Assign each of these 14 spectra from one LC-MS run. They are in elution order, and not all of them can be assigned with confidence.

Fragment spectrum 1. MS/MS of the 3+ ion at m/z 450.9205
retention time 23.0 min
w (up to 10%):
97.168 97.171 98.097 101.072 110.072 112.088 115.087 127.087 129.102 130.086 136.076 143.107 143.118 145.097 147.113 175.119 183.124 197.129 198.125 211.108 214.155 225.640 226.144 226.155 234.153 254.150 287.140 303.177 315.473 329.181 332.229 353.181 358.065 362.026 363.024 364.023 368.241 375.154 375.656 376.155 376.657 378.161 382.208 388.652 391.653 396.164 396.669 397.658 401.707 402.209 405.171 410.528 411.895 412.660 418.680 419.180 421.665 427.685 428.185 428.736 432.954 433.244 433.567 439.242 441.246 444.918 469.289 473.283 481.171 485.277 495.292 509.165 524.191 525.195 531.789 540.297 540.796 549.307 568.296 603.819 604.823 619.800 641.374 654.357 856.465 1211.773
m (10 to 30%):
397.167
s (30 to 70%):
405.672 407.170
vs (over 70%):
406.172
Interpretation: [Delta:H(2)C(2)]-VQQISQTAHGKK
Reliability: strong
Could also be: none in contention
Fragment annotation:
* 98.097 = a1
* 101.072 = imm Q
* 110.072 = imm H
* 129.102 = y1-H2O
* 130.086 = y1-NH3
* 147.113 = y1
* 226.155 = a2
* 254.150 = b2
* 332.229 = y3
* 382.208 = b3
* 428.736 = y8^2
* 444.918 = prec-H2O^3
* 469.289 = y4
* 485.277 = y9^2
* 495.292 = b4
* 540.297 = y10-H2O^2
* 540.796 = y10-NH3^2
* 549.307 = y10^2
* 604.823 = y11-NH3^2
* 641.374 = y6
* 856.465 = y8

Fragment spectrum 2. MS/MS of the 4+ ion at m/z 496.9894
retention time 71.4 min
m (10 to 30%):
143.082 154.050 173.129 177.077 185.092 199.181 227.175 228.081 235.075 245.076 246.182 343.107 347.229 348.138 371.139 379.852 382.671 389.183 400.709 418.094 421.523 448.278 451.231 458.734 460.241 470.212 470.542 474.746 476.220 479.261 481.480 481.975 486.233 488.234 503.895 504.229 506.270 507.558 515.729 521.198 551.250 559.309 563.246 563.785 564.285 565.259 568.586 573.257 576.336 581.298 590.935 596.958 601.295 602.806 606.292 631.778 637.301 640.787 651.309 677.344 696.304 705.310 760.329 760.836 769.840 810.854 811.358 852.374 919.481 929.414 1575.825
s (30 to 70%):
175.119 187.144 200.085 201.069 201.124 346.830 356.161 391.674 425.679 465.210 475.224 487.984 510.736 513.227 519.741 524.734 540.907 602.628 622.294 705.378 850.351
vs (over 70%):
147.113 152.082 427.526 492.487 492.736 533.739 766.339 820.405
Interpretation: [Acetyl]-HTTERDFHVDEQTTVK
Reliability: moderate
Could also be: none in contention
Fragment annotation:
* 147.113 = y1
* 152.082 = a1
* 173.129 = int TV-CO
* 201.124 = int TV
* 245.076 = int DE
* 246.182 = y2
* 347.229 = y3
* 356.161 = b8^3
* 382.671 = b6-H2O^2
* 389.183 = b9^3
* 391.674 = b6^2
* 427.526 = b10^3
* 448.278 = y4
* 451.231 = y8-H2O^2
* 460.241 = y8^2
* 465.210 = b7^2
* 470.542 = b11^3
* 492.487 = prec-H2O^4
* 492.736 = prec-NH3^4
* 513.227 = b12^3
* 524.734 = b8-H2O^2
* 533.739 = b8^2
* 559.309 = y5-NH3
* 576.336 = y5
* 602.628 = y15^3
* 631.778 = b10-H2O^2
* 640.787 = b10^2
* 651.309 = y11-NH3^2
* 696.304 = b11-H2O^2
* 705.310 = b11^2
* 705.378 = y6
* 760.329 = b12-H2O^2
* 760.836 = b12-H2O^2 iso1
* 810.854 = b13-H2O^2
* 811.358 = b13-H2O^2 iso1
* 820.405 = y7
* 919.481 = y8
* 929.414 = b7

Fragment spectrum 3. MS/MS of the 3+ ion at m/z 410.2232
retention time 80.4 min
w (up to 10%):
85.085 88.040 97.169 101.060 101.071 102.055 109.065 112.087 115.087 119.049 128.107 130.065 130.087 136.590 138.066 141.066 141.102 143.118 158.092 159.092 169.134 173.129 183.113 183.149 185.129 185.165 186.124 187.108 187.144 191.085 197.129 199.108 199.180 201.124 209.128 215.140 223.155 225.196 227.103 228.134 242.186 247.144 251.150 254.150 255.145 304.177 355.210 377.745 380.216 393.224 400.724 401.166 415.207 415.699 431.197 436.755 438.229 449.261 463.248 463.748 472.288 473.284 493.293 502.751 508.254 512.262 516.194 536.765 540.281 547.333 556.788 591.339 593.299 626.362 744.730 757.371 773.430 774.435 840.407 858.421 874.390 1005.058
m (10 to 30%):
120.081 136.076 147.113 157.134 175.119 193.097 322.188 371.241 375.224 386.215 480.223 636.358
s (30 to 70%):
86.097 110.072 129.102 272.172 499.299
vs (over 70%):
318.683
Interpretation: LKLN[Deamidated]GDDTVPR
Reliability: strong
Could also be: none in contention
Fragment annotation:
* 86.097 = imm L/I
* 88.040 = imm D
* 112.087 = imm R-NH3
* 136.590 = y2^2
* 158.092 = y1-NH3
* 169.134 = b3-H2O^2
* 175.119 = y1
* 186.124 = y3^2
* 228.134 = y4-NH3^2
* 242.186 = b2
* 255.145 = y2-NH3
* 272.172 = y2
* 371.241 = y3
* 401.166 = int LN[Deamidated]GD
* 472.288 = y4
* 757.371 = b7
* 840.407 = b8-H2O
* 858.421 = b8
* 874.390 = y8

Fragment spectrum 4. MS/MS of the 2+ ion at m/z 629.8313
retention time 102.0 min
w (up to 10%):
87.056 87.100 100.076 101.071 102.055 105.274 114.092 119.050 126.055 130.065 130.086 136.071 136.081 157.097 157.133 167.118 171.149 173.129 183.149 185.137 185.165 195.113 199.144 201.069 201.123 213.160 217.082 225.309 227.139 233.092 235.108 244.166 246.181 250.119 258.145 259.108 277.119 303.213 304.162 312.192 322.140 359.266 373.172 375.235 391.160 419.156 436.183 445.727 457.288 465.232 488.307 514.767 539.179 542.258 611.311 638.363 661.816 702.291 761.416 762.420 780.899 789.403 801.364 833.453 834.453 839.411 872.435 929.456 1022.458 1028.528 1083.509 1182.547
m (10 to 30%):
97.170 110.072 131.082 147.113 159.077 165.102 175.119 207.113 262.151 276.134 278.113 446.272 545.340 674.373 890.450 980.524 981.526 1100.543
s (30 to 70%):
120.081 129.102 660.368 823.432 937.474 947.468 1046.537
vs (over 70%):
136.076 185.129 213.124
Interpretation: [Acetyl]-AVVGTDGEEIVK
Reliability: moderate
Could also be: none in contention
Fragment annotation:
* 102.055 = imm E
* 129.102 = y1-H2O
* 130.086 = y1-NH3
* 147.113 = y1
* 185.129 = a2
* 195.113 = b2-H2O
* 213.124 = b2
* 246.181 = y2
* 258.145 = int VGT
* 312.192 = b3
* 359.266 = y3
* 373.172 = int VGTD
* 445.727 = y8^2
* 465.232 = y9-H2O^2
* 488.307 = y4
* 514.767 = y10-H2O^2
* 674.373 = y6
* 789.403 = y7
* 872.435 = y8-H2O
* 890.450 = y8
* 929.456 = y9-H2O
* 947.468 = y9
* 1028.528 = y10-H2O
* 1046.537 = y10

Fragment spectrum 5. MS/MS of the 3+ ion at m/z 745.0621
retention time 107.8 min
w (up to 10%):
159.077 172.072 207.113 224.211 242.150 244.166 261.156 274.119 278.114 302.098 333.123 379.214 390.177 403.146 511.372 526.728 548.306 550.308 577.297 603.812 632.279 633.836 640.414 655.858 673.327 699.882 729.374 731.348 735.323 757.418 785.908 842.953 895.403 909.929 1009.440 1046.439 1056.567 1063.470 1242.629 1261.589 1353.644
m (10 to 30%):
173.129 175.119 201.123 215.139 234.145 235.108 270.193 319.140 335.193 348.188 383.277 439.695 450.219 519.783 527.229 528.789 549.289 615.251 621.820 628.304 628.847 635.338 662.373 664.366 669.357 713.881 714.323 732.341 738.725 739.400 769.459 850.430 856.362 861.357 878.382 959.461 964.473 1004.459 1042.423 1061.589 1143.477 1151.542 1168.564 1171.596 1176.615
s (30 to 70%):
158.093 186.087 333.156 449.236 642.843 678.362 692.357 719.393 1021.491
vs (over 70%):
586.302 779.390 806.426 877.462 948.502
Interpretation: RILKEETGEDLAASGLVDTSK via the M+1 peak
Reliability: very strong
Could also be: none in contention
Fragment annotation:
* 159.077 = int TG
* 234.145 = y2
* 270.193 = b2
* 302.098 = int GED
* 335.193 = y3
* 383.277 = b3
* 403.146 = int TGED
* 450.219 = y4
* 511.372 = b4
* 519.783 = b9-H2O^2
* 528.789 = b9^2
* 549.289 = y5
* 577.297 = b10-H2O^2
* 586.302 = b10^2
* 633.836 = b11-H2O^2
* 640.414 = b5
* 642.843 = b11^2
* 662.373 = y6
* 669.357 = b12-H2O^2
* 673.327 = y14-NH3^2
* 678.362 = b12^2
* 713.881 = b13^2
* 719.393 = y7
* 738.725 = prec-H2O^3
* 769.459 = b6
* 785.908 = b15^2
* 806.426 = y8
* 877.462 = y9
* 948.502 = y10
* 1056.567 = b9
* 1061.589 = y11
* 1171.596 = b10
* 1176.615 = y12

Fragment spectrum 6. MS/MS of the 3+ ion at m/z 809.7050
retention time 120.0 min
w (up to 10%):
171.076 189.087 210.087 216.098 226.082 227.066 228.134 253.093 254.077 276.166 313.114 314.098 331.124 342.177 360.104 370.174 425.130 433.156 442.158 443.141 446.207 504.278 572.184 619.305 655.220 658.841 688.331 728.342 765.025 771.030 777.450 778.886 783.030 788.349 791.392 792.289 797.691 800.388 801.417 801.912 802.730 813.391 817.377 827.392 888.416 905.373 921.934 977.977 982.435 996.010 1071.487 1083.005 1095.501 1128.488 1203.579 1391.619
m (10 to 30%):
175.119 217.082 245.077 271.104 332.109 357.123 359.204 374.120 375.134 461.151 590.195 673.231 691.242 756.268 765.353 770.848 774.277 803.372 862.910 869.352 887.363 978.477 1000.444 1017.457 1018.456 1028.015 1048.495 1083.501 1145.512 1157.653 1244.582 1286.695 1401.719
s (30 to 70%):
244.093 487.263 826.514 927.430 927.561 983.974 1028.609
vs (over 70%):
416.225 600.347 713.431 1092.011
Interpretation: DQSELEALRQSC[Nethylmaleimide]QGHDETVR via the M+1 peak
Reliability: very strong
Could also be: none in contention
Fragment annotation:
* 175.119 = y1
* 216.098 = a2
* 226.082 = b2-H2O
* 227.066 = b2-NH3
* 244.093 = b2
* 313.114 = b3-H2O
* 314.098 = b3-NH3
* 331.124 = b3
* 370.174 = y6-NH3^2
* 442.158 = b4-H2O
* 443.141 = b4-NH3
* 504.278 = y4
* 619.305 = y5
* 728.342 = y18^3
* 770.848 = y12^2
* 771.030 = y19^3
* 803.372 = prec-H2O^3
* 813.391 = y7
* 827.392 = y13^2
* 862.910 = y14^2
* 927.430 = y15^2
* 983.974 = y16^2
* 1048.495 = y17^2
* 1083.005 = y18-H2O^2
* 1083.501 = y18-NH3^2
* 1092.011 = y18^2

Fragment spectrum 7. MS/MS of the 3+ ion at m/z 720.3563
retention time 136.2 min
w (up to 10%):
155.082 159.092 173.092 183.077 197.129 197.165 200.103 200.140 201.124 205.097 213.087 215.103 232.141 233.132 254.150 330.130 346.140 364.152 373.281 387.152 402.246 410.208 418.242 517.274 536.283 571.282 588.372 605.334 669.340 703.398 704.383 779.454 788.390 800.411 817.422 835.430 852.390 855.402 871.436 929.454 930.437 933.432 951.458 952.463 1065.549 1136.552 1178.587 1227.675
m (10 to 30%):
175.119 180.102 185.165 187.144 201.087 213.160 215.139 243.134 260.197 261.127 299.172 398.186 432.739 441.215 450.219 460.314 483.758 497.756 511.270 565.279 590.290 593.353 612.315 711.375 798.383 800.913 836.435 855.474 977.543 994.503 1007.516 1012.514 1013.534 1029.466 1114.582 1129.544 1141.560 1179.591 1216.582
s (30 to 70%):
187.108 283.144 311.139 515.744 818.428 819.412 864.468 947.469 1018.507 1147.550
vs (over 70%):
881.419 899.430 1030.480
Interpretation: M[Oxidation]IHITGETIEAQ[Deamidated]DDQSLLK
Reliability: strong
Could also be: M[Oxidation]IHITGETIEAQDDQ[Deamidated]SLLK - very weak
Positional isomers that this scan does not fully resolve.
Fragment annotation (best match):
* 173.092 = int EA-CO
* 183.077 = int EA-H2O
* 187.144 = y3^2
* 197.129 = b2-CH4SO
* 201.087 = int EA
* 201.124 = int SL
* 215.139 = int IT
* 233.132 = a2
* 243.134 = int IE
* 260.197 = y2
* 261.127 = b2
* 330.130 = int EAQ[Deamidated]
* 373.281 = y3
* 398.186 = b3
* 441.215 = b8-H2O^2
* 450.219 = b8^2
* 460.314 = y4
* 497.756 = b9-H2O^2
* 511.270 = b4
* 571.282 = b10^2
* 588.372 = y5
* 612.315 = b5
* 669.340 = b6
* 703.398 = y6
* 798.383 = b7
* 800.411 = y7-H2O
* 818.428 = y7
* 835.430 = b8-CH4SO
* 871.436 = a8
* 881.419 = b8-H2O
* 899.430 = b8
* 929.454 = y8-H2O
* 930.437 = y8-NH3
* 947.469 = y8
* 994.503 = b9-H2O
* 1012.514 = b9
* 1018.507 = y9
* 1129.544 = y10-H2O
* 1141.560 = b10
* 1147.550 = y10

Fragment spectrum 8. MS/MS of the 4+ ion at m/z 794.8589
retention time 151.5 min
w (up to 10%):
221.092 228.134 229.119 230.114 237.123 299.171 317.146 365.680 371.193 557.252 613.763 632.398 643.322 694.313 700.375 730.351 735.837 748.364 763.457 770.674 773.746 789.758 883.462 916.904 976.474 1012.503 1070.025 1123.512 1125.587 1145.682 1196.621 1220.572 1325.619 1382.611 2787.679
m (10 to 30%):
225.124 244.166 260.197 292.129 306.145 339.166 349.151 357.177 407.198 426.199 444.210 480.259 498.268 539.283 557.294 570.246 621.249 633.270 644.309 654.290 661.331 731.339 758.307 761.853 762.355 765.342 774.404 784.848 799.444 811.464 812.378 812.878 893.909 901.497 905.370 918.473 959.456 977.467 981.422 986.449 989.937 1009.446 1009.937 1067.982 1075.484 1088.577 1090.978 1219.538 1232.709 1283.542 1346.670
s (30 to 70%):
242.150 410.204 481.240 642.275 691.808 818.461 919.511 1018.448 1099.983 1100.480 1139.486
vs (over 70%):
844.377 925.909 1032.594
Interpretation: QLNAAYSTQYGQYTGFVGSPHFHAM[Oxidation]C[Nethylmaleimide]R via the M+1 peak
Reliability: very strong
Could also be: none in contention
Fragment annotation:
* 221.092 = int YG
* 225.124 = b2-NH3
* 228.134 = int LN
* 230.114 = int TQ
* 242.150 = b2
* 292.129 = int QY
* 299.171 = int LNA
* 306.145 = int AAY
* 317.146 = int STQ
* 339.166 = b3-NH3
* 349.151 = int QYG
* 410.204 = b4-NH3
* 480.259 = b5-H2O
* 481.240 = b5-NH3
* 498.268 = b5
* 557.252 = y4-CH4SO
* 570.246 = y8^2
* 613.763 = y9^2
* 621.249 = y4
* 633.270 = y10-H2O^2
* 642.275 = y10^2
* 643.322 = b6-H2O
* 644.309 = b6-NH3
* 661.331 = b6
* 691.808 = y11^2
* 694.313 = y5-CH4SO
* 730.351 = b7-H2O
* 731.339 = b7-NH3
* 748.364 = b7
* 758.307 = y5
* 765.342 = y12^2
* 784.848 = y13-H2O^2
* 812.378 = y14-CH4SO^2
* 812.878 = y14-CH4SO^2 iso1
* 844.377 = y14^2
* 893.909 = y15-CH4SO^2
* 905.370 = y6
* 916.904 = y15-H2O^2
* 925.909 = y15^2
* 959.456 = b9-H2O
* 977.467 = b9
* 981.422 = y16-NH3^2
* 986.449 = y17-CH4SO^2
* 989.937 = y16^2
* 1009.446 = y17-H2O^2
* 1009.937 = y17-NH3^2
* 1018.448 = y17^2
* 1067.982 = y18-CH4SO^2
* 1075.484 = y8-CH4SO
* 1090.978 = y18-H2O^2
* 1099.983 = y18^2
* 1100.480 = y18^2 iso1
* 1123.512 = b10-NH3
* 1139.486 = y8
* 1219.538 = y10-CH4SO
* 1283.542 = y10
* 1325.619 = b12
* 1382.611 = y11

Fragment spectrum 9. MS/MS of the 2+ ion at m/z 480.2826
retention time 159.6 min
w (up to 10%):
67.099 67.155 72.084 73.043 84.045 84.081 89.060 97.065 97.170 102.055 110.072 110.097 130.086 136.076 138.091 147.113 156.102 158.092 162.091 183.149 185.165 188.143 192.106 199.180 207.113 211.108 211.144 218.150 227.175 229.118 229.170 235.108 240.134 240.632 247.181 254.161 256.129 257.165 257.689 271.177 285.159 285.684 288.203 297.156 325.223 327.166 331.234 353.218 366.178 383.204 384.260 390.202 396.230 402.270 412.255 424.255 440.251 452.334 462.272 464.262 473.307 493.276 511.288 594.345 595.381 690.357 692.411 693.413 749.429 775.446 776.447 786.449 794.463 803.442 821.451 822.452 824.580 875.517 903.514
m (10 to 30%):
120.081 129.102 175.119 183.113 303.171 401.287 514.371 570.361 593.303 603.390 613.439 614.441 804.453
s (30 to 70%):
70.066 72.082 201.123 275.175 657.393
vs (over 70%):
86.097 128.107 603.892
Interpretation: [Acetyl]-LFSPAAIAK
Reliability: strong
Could also be: none in contention
Fragment annotation:
* 70.066 = imm P
* 84.081 = imm K-NH3
* 86.097 = imm L/I
* 120.081 = imm F
* 128.107 = a1
* 129.102 = y1-H2O
* 130.086 = y1-NH3
* 147.113 = y1
* 156.102 = b1
* 201.123 = y2-NH3
* 207.113 = int FS-CO
* 218.150 = y2
* 235.108 = int FS
* 240.134 = int PAA
* 256.129 = int SPA
* 275.175 = a2
* 285.159 = b2-H2O
* 285.684 = y6^2
* 303.171 = b2
* 327.166 = int SPAA
* 331.234 = y3
* 353.218 = int PAAI
* 384.260 = y4-H2O
* 390.202 = b3
* 402.270 = y4
* 424.255 = int PAAIA
* 473.307 = y5
* 570.361 = y6
* 657.393 = y7
* 786.449 = y8-H2O

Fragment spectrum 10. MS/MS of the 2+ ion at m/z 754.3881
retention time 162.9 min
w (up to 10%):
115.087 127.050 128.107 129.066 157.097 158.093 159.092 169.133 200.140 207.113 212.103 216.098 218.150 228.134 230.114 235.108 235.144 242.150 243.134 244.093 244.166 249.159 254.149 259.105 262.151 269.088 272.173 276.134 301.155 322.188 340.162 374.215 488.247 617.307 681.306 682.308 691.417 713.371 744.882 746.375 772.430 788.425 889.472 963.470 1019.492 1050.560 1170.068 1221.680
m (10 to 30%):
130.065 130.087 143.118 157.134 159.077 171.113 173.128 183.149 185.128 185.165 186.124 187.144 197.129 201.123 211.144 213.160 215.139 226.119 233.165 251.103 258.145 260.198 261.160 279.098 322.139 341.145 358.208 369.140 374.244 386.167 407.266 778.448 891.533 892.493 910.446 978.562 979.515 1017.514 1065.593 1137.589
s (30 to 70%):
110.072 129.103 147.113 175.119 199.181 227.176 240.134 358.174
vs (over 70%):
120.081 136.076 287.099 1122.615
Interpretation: N[Deamidated]GNVGSSLSNGIFLK
Reliability: strong
Could also be: NGN[Deamidated]VGSSLSNGIFLK - very weak
Positional isomers that this scan does not fully resolve.
Fragment annotation (best match):
* 120.081 = imm F
* 129.103 = y1-H2O
* 130.087 = y1-NH3
* 147.113 = y1
* 259.105 = a3
* 260.198 = y2
* 269.088 = b3-H2O
* 287.099 = b3
* 358.174 = a4
* 369.140 = b4-NH3
* 374.244 = int IFL
* 386.167 = b4
* 407.266 = y3
* 691.417 = y6
* 778.448 = y7
* 891.533 = y8
* 978.562 = y9
* 1065.593 = y10
* 1122.615 = y11
* 1221.680 = y12

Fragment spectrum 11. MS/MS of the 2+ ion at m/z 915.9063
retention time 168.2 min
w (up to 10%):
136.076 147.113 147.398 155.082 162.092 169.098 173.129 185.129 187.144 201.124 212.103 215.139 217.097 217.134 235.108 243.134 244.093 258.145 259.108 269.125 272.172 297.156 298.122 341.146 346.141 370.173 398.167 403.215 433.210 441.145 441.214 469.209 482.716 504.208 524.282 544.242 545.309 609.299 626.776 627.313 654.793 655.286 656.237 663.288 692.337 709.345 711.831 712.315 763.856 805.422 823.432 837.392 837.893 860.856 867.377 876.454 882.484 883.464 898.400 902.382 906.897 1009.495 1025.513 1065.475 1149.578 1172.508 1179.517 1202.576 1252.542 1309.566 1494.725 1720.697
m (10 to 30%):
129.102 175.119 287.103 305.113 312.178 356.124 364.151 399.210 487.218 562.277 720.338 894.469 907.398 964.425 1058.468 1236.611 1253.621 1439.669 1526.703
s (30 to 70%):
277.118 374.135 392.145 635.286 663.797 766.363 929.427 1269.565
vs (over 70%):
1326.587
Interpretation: [Acetyl]-DFSLGPNEYGFYSHR
Reliability: strong
Could also be: none in contention
Fragment annotation:
* 136.076 = imm Y
* 155.082 = int GP
* 173.129 = int SL-CO
* 175.119 = y1
* 201.124 = int SL
* 212.103 = int PN
* 217.097 = int FS-H2O
* 235.108 = int FS
* 244.093 = int NE
* 258.145 = int SLG
* 269.125 = int GPN
* 277.118 = a2
* 287.103 = b2-H2O
* 305.113 = b2
* 312.178 = y2
* 341.146 = int PNE
* 364.151 = a3
* 374.135 = b3-H2O
* 392.145 = b3
* 398.167 = int GPNE
* 399.210 = y3
* 487.218 = b4-H2O
* 504.208 = int PNEY
* 544.242 = b5-H2O
* 562.277 = y4
* 626.776 = y10-NH3^2
* 635.286 = y10^2
* 654.793 = y11-H2O^2
* 655.286 = y11-NH3^2
* 663.797 = y11^2
* 709.345 = y5
* 711.831 = y12-NH3^2
* 720.338 = y12^2
* 763.856 = y13^2
* 766.363 = y6
* 837.392 = y14^2
* 837.893 = y14^2 iso1
* 902.382 = b8
* 906.897 = prec-H2O^2
* 907.398 = prec-NH3^2
* 929.427 = y7
* 1058.468 = y8
* 1172.508 = y9
* 1252.542 = y10-NH3
* 1309.566 = y11-NH3
* 1326.587 = y11
* 1439.669 = y12
* 1526.703 = y13

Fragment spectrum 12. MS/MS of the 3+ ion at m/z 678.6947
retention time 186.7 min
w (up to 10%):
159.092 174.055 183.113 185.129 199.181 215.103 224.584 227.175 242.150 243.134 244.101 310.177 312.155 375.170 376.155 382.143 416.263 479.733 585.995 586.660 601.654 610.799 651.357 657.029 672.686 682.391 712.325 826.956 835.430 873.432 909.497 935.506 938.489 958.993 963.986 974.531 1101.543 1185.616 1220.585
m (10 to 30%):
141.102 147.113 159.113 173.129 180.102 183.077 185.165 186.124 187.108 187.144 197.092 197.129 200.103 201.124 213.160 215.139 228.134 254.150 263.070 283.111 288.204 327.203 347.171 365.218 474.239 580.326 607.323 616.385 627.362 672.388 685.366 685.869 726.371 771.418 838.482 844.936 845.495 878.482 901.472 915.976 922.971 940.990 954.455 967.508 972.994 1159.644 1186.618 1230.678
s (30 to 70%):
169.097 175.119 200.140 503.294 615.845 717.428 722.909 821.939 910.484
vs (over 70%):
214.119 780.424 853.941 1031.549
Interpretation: VNLM[Oxidation]DTIAKGEQTISQLR via the M+1 peak
Reliability: very strong
Could also be: none in contention
Fragment annotation:
* 173.129 = int IS-CO
* 175.119 = y1
* 183.113 = int IS-H2O
* 185.129 = int IA
* 186.124 = a2
* 187.144 = int TI-CO
* 197.092 = b2-NH3
* 197.129 = int TI-H2O
* 200.140 = int AK
* 201.124 = int IS
* 214.119 = b2
* 215.139 = int TI
* 228.134 = int NL
* 242.150 = int QL
* 263.070 = int M[Oxidation]D
* 288.204 = y2
* 310.177 = b3-NH3
* 327.203 = b3
* 375.170 = int NLM[Oxidation]
* 376.155 = int LM[Oxidation]D
* 416.263 = y3
* 474.239 = b4
* 503.294 = y4
* 580.326 = y10^2
* 607.323 = y16^3
* 615.845 = y11^2
* 616.385 = y5
* 657.029 = prec-CH4SO^3
* 672.388 = y12^2
* 672.686 = prec-NH3^3
* 717.428 = y6
* 722.909 = y13^2
* 771.418 = y14-H2O^2
* 780.424 = y14^2
* 821.939 = y15-CH4SO^2
* 844.936 = y15-H2O^2
* 853.941 = y15^2
* 878.482 = y16-CH4SO^2
* 901.472 = y16-H2O^2
* 910.484 = y16^2
* 935.506 = y17-CH4SO^2
* 958.993 = y17-NH3^2
* 967.508 = y17^2
* 974.531 = y8
* 1031.549 = y9
* 1159.644 = y10
* 1230.678 = y11

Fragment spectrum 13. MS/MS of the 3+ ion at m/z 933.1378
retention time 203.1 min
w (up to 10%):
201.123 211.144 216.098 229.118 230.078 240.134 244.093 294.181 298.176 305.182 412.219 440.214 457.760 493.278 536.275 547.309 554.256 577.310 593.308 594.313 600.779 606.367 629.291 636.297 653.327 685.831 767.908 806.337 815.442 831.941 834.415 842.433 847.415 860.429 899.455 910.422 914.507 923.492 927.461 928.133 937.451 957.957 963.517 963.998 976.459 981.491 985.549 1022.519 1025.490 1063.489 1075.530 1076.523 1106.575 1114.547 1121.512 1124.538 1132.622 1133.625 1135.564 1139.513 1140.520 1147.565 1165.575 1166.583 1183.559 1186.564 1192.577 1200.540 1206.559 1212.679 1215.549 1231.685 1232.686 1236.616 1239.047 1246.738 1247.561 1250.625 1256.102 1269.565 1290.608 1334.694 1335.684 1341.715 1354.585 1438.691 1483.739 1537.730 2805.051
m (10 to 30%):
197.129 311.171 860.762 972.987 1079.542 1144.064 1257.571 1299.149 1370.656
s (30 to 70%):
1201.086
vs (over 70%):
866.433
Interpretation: SLPVNENVFNSLILGHSQ[Deamidated]ANDLESAK
Reliability: strong
Could also be: none in contention
Fragment annotation:
* 201.123 = b2
* 298.176 = b3
* 305.182 = y3
* 311.171 = int PVN
* 440.214 = int PVNE
* 493.278 = b5-H2O
* 547.309 = y5
* 554.256 = int PVNEN
* 600.779 = y11^2
* 629.291 = y12^2
* 653.327 = int PVNENV
* 685.831 = y13^2
* 842.433 = y16^2
* 847.415 = y8
* 866.433 = y24^3
* 899.455 = y17^2
* 927.461 = prec-NH3^3
* 972.987 = y18^2
* 976.459 = y9
* 1022.519 = y19^2
* 1063.489 = y10
* 1079.542 = y20^2
* 1114.547 = b10
* 1144.064 = y21^2
* 1192.577 = y22-NH3^2
* 1200.540 = y11
* 1201.086 = y22^2
* 1250.625 = y23^2
* 1257.571 = y12
* 1299.149 = y24^2
* 1370.656 = y13
* 1483.739 = y14

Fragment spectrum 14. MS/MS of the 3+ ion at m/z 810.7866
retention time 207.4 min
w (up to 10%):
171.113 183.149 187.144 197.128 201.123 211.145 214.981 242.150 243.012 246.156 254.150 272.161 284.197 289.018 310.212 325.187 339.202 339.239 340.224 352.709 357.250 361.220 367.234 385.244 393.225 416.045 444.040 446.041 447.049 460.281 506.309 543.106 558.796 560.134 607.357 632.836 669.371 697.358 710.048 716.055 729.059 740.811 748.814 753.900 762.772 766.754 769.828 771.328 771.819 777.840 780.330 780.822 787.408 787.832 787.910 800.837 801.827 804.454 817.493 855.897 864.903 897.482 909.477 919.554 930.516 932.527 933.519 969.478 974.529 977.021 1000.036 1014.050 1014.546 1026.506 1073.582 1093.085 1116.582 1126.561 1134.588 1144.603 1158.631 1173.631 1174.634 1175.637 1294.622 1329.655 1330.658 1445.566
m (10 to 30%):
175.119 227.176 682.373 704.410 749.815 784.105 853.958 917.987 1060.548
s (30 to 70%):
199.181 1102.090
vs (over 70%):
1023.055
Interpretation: ILGTPIQSIIETEDRKLFAER via the M+1 peak
Reliability: very strong
Could also be: none in contention
Fragment annotation:
* 171.113 = int LG
* 175.119 = y1
* 183.149 = int PI-CO
* 199.181 = a2
* 201.123 = int SI
* 211.145 = int PI
* 227.176 = b2
* 242.150 = int IQ
* 254.150 = int LGT-H2O
* 272.161 = int LGT
* 284.197 = b3
* 339.202 = int PIQ
* 357.250 = a4
* 367.234 = b4-H2O
* 385.244 = b4
* 460.281 = y7^2
* 632.836 = y10^2
* 697.358 = y11^2
* 716.055 = y18^3
* 753.900 = y12^2
* 804.454 = prec-H2O^3
* 853.958 = y14^2
* 909.477 = y15-NH3^2
* 917.987 = y15^2
* 919.554 = y7
* 974.529 = y16^2
* 1014.050 = y17-H2O^2
* 1014.546 = y17-NH3^2
* 1023.055 = y17^2
* 1073.582 = y18^2
* 1093.085 = y19-H2O^2
* 1102.090 = y19^2
* 1158.631 = y20^2

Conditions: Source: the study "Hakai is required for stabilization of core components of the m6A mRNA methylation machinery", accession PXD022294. Sample origin: Drosophila melanogaster. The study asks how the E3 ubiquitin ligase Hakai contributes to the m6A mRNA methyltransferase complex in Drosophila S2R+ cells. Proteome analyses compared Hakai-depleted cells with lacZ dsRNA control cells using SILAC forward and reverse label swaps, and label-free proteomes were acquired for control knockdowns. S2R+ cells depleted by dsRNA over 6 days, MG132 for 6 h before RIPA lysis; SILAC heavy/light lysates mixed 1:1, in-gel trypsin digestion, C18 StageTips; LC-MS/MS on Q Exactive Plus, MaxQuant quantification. Sample conditions: strain: S2R+; material: cells; genotype: control knockdown (lacZ dsRNA). Protease: trypsin. MS2 spectra: HCD, acquired on Q Exactive Plus.